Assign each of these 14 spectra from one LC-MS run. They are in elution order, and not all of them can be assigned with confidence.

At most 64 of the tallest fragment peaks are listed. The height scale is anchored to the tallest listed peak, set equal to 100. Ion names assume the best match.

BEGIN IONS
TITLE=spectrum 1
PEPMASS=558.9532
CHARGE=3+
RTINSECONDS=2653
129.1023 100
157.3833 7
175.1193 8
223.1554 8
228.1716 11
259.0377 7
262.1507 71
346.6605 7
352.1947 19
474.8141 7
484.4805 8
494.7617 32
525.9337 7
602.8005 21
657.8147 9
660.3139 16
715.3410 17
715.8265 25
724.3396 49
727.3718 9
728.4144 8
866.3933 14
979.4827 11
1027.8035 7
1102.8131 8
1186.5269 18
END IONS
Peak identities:
  175.1193 y1 +R
  262.1507 y2 +S
  352.1947 y6^2
  494.7617 y9^2 +LGN(deam)
  602.8005 y11^2 +TD
  660.3139 y12^2 +D
  724.3396 y13^2 +Q
  228.1716 b2 +VK
  715.3410 y13-H2O^2
  715.8265 y13-NH3^2
Possible identities: {"VKQDTDLGN(deam)GRIDSR": "98%"}
Order not fixed by the main ion series: V1-K2, T5-D6, L7-N9, G10-D13

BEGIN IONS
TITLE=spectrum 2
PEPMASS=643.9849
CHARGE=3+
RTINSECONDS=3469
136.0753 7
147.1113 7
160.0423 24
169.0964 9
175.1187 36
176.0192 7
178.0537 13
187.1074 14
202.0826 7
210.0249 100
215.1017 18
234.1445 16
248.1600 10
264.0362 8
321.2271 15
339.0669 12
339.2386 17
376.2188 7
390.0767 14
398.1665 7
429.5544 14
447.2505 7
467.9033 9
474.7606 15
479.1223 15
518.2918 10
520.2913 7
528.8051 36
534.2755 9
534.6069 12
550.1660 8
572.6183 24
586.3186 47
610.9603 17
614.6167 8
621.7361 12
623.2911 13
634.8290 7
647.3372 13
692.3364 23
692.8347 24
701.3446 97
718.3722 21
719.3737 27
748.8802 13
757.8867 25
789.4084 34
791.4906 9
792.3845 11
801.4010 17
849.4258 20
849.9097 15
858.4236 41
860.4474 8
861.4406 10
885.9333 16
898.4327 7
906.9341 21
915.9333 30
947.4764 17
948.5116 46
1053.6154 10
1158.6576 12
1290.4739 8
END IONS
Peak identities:
  175.1187 y1 +R
  528.8051 y8^2
  586.3186 y9^2 +D
  701.3446 y11^2 +N(deam)D
  757.8867 y12^2 +L
  801.4010 y13^2 +S
  534.6069 y13^3
  858.4236 y14^2 +N
  572.6183 y14^3
  915.9333 y15^2 +D
  610.9603 y15^3
  215.1017 b2 +VD
  520.2913 y8-NH3^2
  634.8290 y10-H2O^2
  692.3364 y11-H2O^2
  692.8347 y11-NH3^2
  748.8802 y12-H2O^2
  849.4258 y14-H2O^2
  849.9097 y14-NH3^2
  906.9341 y15-H2O^2
  398.1665 b4-H2O
  187.1074 a2
  202.0826 NS internal
Possible identities: {"VDNSLN(deam)DDAIRQEQRR": "95%"}
Order not fixed by the main ion series: N6-D7, A9-R15

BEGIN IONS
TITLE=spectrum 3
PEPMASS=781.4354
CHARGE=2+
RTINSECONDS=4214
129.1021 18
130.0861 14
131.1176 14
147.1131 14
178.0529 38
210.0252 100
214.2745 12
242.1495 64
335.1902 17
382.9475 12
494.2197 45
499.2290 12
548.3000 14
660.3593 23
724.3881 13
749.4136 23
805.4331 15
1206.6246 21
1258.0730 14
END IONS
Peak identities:
  147.1131 y1 +K
  335.1902 y3 +ST
  548.3000 y6 +GVG
  805.4331 y9 +SGL
  1206.6246 y13
  660.3593 y14^2 +L
  724.3881 y15^2 +Q
  242.1495 b2 +LQ
  129.1021 y1-H2O
  130.0861 y1-NH3
Possible identities: {"LQLGDKTSGLGVGSTK isolated at M+1": "90%"}
Order not fixed by the main ion series: G4-T7, S8-L10, G11-G13, S14-T15

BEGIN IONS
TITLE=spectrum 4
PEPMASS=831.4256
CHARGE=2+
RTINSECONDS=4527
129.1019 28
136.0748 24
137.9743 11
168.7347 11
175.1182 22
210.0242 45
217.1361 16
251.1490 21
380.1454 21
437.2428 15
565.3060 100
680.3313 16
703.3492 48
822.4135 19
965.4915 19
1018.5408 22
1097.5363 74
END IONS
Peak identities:
  175.1182 y1 +R
  565.3060 y4 +QYV
  680.3313 y5 +N(deam)
  1097.5363 b9
  965.4915 b8-NH3
  217.1361 a2
  822.4135 prec-H2O^2
  136.0748 immonium Y
Possible identities: {"MLNERPLQN(deam)QYVR": "90%"}
Order not fixed by the main ion series: M1-Q8, Q10-V12

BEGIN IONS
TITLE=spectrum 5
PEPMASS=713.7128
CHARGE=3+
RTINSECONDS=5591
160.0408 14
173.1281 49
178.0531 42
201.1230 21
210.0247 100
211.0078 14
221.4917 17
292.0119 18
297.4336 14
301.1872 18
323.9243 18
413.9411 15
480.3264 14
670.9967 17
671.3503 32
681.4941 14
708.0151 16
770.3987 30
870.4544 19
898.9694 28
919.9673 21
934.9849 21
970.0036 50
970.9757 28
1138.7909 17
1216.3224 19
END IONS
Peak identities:
  301.1872 y3 +PGK
  770.3987 y15^2
  898.9694 y18^2 +GSL
  970.0036 y20^2 +AA
  201.1230 b2 +SI
  919.9673 b19^2
  173.1281 a2
Possible identities: {"SIAAGSLPPEANVAAVRPVPGK and a calcium ion in place of two protons (+37.947 Da), position not fixed by the fragments": "40%", "something unlisted": "60%"}

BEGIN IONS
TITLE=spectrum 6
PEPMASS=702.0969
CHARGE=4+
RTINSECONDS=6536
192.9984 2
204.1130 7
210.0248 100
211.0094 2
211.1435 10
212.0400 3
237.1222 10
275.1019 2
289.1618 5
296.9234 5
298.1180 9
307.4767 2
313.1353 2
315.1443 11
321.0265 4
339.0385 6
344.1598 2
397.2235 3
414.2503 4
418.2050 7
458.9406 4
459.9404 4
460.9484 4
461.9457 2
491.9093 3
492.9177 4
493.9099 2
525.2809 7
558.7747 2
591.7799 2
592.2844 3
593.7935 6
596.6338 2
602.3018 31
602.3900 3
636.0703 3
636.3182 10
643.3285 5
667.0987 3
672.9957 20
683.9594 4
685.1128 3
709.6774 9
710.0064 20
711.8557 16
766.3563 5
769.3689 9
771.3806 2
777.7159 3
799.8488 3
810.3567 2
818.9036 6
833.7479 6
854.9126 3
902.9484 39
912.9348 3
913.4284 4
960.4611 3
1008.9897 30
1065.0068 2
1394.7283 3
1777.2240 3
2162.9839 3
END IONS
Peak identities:
  289.1618 y2 +NR
  418.2050 y3 +E
  593.7935 y10^2
  643.3285 y11^2 +V
  711.8557 y12^2 +H
  769.3689 y13^2 +D
  818.9036 y14^2 +V
  902.9484 y16^2 +PA
  602.3018 y16^3
  960.4611 y17^2 +D
  1008.9897 y18^2 +P
  672.9957 y18^3
  636.0703 y22^4
  344.1598 b3-H2O
  771.3806 b6-H2O
  237.1222 a2
  397.2235 PIW internal
  525.2809 PIWQ internal
Possible identities: {"YTPIWQPDPAVDHVAPLRESDENR": "90%"}
Order not fixed by the main ion series: Y1-T2, P3-Q6, P9-A10, A15-D21, N23-R24

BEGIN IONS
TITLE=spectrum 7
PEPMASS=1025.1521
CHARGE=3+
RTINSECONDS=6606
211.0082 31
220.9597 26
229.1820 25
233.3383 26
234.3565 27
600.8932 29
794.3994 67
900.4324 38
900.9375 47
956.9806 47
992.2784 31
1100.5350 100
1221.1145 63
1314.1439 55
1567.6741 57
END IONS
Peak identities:
  794.3994 y13^2
  900.4324 y15^2 +PD
  956.9806 y16^2 +L
  1100.5350 y19^2 +SAE
  1221.1145 y21^2 +LQ
  1314.1439 y23^2 +GE
  900.9375 y15^2+i
Possible identities: {"GEMQGELQSAELPDVSDEEVNRYHALR isolated at M+1": "60%", "something unlisted": "40%"}

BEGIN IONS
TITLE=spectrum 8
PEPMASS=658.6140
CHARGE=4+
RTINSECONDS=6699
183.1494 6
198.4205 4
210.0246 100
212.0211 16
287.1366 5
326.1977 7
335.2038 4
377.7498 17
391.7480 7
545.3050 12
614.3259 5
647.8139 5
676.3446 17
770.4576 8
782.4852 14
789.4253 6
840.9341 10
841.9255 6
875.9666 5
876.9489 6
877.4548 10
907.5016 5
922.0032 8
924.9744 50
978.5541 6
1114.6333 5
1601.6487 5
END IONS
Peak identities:
  545.3050 y5
  676.3446 y6 +M
  789.4253 y7 +L
  840.9341 y14^2
  924.9744 y16^2 +PA
  335.2038 b6^2
  782.4852 b7 +L
  391.7480 b7^2
  287.1366 y2-NH3
  326.1977 b6-H2O^2
Possible identities: {"SKRVTPLPAYRPPQSYLMGLAER isolated at M+1": "90%"}
Order not fixed by the main ion series: S1-P6, P8-A9, Y10-Y16, G19-R23

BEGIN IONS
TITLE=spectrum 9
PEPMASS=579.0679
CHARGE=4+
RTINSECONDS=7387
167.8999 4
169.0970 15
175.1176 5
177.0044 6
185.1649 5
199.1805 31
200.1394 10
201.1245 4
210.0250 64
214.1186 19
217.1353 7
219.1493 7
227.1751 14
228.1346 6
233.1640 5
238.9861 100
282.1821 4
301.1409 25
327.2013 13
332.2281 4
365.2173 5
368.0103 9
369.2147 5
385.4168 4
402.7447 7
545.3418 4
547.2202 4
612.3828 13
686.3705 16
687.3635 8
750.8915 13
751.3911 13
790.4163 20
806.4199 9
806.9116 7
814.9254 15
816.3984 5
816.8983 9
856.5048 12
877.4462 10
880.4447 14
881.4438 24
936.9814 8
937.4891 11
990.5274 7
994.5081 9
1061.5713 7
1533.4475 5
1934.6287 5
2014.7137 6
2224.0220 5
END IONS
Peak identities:
  545.3418 y4
  686.3705 y11^2
  750.8915 y12^2 +E
  814.9254 y13^2 +Q
  880.4447 y14^2 +M
  936.9814 y15^2 +L
  227.1751 b2 +II
  806.4199 y13-NH3^2
  199.1805 a2
  751.3911 y12^2+i
  937.4891 y15^2+i
Possible identities: {"IIVNLMQEPLREEMALERK isolated at M+1": "85%", "something unlisted": "15%"}
Order not fixed by the main ion series: V3-N4, P9-A15, L16-K19

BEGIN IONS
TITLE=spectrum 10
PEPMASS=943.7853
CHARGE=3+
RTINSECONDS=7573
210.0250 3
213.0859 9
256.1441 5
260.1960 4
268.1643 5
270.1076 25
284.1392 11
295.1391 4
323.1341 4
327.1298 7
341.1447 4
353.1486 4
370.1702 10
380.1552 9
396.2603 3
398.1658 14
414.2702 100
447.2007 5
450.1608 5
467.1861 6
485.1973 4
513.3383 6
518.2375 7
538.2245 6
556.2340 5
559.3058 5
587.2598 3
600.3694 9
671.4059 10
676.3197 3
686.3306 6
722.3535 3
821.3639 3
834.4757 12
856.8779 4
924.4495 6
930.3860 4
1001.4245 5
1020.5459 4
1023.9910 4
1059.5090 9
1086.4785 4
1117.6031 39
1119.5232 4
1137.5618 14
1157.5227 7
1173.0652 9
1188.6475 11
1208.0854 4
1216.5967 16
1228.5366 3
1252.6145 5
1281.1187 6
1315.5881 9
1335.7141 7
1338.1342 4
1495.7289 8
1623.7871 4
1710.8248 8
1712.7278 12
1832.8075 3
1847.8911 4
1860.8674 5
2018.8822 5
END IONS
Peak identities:
  260.1960 y2 +LK
  414.2702 y4 +PG
  513.3383 y5 +V
  600.3694 y6 +S
  671.4059 y7 +A
  834.4757 y8 +Y
  1020.5459 y9 +W
  1117.6031 y10 +P
  559.3058 y10^2
  1188.6475 y11 +A
  1335.7141 y12 +F
  1495.7289 y13 +C(cam)
  1623.7871 y14 +Q
  1710.8248 y15 +S
  1847.8911 y16 +H
  924.4495 y16^2
  1023.9910 y18^2 +AQ
  1059.5090 y19^2 +A
  1137.5618 y21^2 +GV
  1173.0652 y22^2 +A
  1216.5967 y23^2 +S
  1338.1342 y26^2 +N(deam)GA
  270.1076 b3 +GPN(deam)
  327.1298 b4 +G
  398.1658 b5 +A
  485.1973 b6 +S
  556.2340 b7 +A
  1119.5232 b13
  821.3639 b17^2
  1712.7278 b18 +A
  856.8779 b18^2
  396.2603 y4-H2O
  1208.0854 y23-NH3^2
  380.1552 b5-H2O
  467.1861 b6-H2O
  538.2245 b7-H2O
  370.1702 a5
  213.0859 PN(deam) internal
  256.1441 PW-CO internal
  268.1643 PGL internal
  284.1392 PW internal
  341.1447 PN(deam)GA internal
  447.2007 PWY internal
  518.2375 APWY internal
Possible identities: {"GPN(deam)GASAGVAAQHSQC(cam)FAPWYASVPGLK": "98%"}
Order not fixed by the main ion series: G1-P2, G8-V9, A11-Q12, P25-G26, L27-K28

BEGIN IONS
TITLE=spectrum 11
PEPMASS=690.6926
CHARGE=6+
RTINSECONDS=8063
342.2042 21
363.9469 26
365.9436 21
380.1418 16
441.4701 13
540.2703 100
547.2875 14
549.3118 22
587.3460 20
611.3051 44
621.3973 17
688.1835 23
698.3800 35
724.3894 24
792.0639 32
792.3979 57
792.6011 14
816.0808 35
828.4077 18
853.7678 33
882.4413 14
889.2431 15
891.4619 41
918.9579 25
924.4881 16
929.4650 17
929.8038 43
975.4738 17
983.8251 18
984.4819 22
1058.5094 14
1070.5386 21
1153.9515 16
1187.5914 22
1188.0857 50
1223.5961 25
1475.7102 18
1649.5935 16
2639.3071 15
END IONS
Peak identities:
  540.2703 y4
  611.3051 y5 +A
  724.3894 y6 +L
  1070.5386 y18^2
  1187.5914 y20^2 +PH
  792.0639 y20^3
  929.4650 y24^3
  983.8251 y25^3 +Y
  698.3800 b7
  918.9579 y15-H2O^2
  342.2042 DLL internal
  380.1418 TYD internal
  792.3979 y20^3+i
  929.8038 y24^3+i
  1188.0857 y20^2+i
Possible identities: {"IGALQSQLGAFTYDLLAPHEVGKEREC(cam)EVSLLAPHMR isolated at M+3": "60%", "something unlisted": "40%"}

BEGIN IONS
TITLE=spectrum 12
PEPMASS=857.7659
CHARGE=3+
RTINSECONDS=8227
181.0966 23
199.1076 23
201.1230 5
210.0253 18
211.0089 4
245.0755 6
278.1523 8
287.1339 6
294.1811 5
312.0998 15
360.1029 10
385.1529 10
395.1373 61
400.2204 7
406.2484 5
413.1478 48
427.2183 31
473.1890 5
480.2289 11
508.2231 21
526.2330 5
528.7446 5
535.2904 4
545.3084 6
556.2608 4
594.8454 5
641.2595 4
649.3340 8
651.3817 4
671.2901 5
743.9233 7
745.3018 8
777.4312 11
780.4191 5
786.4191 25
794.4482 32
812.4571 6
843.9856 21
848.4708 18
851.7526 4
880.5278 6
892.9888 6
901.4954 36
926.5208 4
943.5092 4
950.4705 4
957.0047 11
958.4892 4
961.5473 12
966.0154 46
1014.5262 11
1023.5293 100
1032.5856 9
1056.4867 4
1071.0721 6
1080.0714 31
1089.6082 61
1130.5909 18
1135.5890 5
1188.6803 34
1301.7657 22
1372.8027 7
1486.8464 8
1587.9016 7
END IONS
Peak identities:
  278.1523 y2 +MK
  406.2484 y3 +K
  535.2904 y4 +E
  649.3340 y5 +N
  777.4312 y6 +K
  848.4708 y7 +A
  961.5473 y8 +L
  1032.5856 y9 +A
  1089.6082 y10 +G
  545.3084 y10^2
  1188.6803 y11 +V
  594.8454 y11^2
  1301.7657 y12 +L
  651.3817 y12^2
  1372.8027 y13 +A
  1486.8464 y14 +N
  743.9233 y14^2
  1587.9016 y15 +T
  794.4482 y15^2
  843.9856 y16^2 +V
  901.4954 y17^2 +D
  966.0154 y18^2 +E
  1023.5293 y19^2 +D
  1080.0714 y20^2 +L
  1130.5909 y21^2 +T
  786.4191 y22^3 +P
  312.0998 b3 +C(pyrocam)AP
  413.1478 b4 +T
  526.2330 b5 +L
  641.2595 b6 +D
  892.9888 y17-NH3^2
  957.0047 y18-H2O^2
  1014.5262 y19-H2O^2
  1071.0721 y20-H2O^2
  395.1373 b4-H2O
  508.2231 b5-H2O
  385.1529 a4
  851.7526 prec-H2O^3
  181.0966 PT-H2O internal
  199.1076 PT internal
  201.1230 VT internal
  245.0755 DE internal
  287.1339 TNA internal
  360.1029 DED internal
  400.2204 TNAL internal
  427.2183 PTLD internal
  473.1890 LDED internal
  556.2608 PTLDE internal
  671.2901 PTLDED internal
Possible identities: {"C(pyrocam)APTLDEDVTNALVGALAKNEKMK": "70%", "something unlisted": "30%"}

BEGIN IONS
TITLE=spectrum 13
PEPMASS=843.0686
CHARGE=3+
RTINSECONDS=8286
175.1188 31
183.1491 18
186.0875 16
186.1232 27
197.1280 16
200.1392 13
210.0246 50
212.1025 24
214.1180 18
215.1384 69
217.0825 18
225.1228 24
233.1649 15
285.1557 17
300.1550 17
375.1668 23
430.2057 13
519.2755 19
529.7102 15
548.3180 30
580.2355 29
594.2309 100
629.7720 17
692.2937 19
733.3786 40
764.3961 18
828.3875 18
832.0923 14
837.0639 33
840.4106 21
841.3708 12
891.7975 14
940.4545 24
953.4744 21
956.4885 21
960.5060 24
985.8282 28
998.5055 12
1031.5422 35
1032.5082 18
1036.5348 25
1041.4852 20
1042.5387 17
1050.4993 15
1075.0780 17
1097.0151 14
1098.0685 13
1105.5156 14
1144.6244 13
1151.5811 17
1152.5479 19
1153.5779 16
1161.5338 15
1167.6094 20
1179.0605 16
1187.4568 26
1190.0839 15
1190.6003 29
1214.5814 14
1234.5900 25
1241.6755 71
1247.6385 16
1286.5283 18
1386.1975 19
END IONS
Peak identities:
  175.1188 y1 +R
  733.3786 y5
  960.5060 y7 +NI
  1031.5422 y8 +A
  1144.6244 y9 +L
  1241.6755 y10 +P
  940.4545 y16^2
  1041.4852 y18^2 +SD
  1105.5156 y19^2 +Q
  1179.0605 y20^2 +F
  1214.5814 y21^2 +A
  1187.4568 b11
  1286.5283 b12 +V
  1097.0151 y19-NH3^2
  837.0639 prec-H2O^3
Possible identities: {"VAFQSDGSVEEVPLANIMIWQR with a calcium ion in place of two protons (+37.947 Da); the site is not settled": "90%"}

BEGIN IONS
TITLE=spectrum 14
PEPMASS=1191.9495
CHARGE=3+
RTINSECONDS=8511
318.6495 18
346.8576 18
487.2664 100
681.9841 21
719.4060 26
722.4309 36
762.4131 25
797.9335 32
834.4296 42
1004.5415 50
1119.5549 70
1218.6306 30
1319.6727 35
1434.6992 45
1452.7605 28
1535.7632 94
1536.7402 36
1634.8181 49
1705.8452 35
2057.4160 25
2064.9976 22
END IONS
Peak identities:
  719.4060 y7
  834.4296 y8 +D
  1004.5415 y10 +GL
  1119.5549 y11 +D
  1218.6306 y12 +V
  1319.6727 y13 +T
  1434.6992 y14 +D
  1535.7632 y15 +T
  1634.8181 y16 +V
  1705.8452 y17 +A
  722.4309 b7
  1452.7605 b15
  762.4131 b16^2 +A
  797.9335 b17^2 +A
Possible identities: {"AARNPLVAEASTATVAAMAAAVTDTVDGLDGSLSSIR isolated at M+1": "90%"}
From protein: Manganese/iron superoxide dismutase C-terminal domain-containing protein (C3747_356g14, A0A2V2V2M4)
Residues: 222-258
Order not fixed by the main ion series: A1-V7, A8-V15, M18-A20, G28-L29, G31-R37

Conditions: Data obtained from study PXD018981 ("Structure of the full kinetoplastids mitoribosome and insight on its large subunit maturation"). Species in the dataset: Leishmania tarentolae and Trypanosoma cruzi cruzi. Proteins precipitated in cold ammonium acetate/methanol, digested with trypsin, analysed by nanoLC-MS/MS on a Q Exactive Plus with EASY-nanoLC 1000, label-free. Digested with trypsin.